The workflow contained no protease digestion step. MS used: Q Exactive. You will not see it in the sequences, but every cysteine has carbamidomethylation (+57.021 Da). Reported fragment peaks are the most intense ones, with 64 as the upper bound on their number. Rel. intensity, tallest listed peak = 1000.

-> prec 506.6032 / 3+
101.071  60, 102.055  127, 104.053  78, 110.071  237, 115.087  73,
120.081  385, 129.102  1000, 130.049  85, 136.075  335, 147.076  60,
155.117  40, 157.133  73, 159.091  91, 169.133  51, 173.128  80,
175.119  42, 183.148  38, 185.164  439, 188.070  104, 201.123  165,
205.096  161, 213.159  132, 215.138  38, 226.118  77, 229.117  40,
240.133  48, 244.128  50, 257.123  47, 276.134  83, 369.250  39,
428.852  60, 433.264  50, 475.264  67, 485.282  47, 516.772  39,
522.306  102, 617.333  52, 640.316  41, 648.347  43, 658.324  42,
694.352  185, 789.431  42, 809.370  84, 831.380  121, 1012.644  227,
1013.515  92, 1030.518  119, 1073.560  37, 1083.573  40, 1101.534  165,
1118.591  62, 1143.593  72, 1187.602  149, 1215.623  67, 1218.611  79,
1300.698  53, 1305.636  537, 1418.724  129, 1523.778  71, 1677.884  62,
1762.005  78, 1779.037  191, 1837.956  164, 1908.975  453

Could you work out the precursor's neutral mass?
Computed: 1516.788 Da. Method: (m/z − 1.00728) × 3.

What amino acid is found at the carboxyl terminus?
That is tryptophan (W).

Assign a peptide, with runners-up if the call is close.
VLSGEDKSNIKAAW, probability 99%

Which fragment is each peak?
* 205.096 = y1
* 276.134 = y2
* 475.264 = y4
* 789.431 = y7
* 516.772 = y9²⁺
* 1218.611 = y11
* 1305.636 = y12
* 1418.724 = y13
* 213.159 = b2
* 648.347 = b13-H2O²⁺
* 185.164 = a2
* 102.055 = immonium E
* 159.091 = immonium W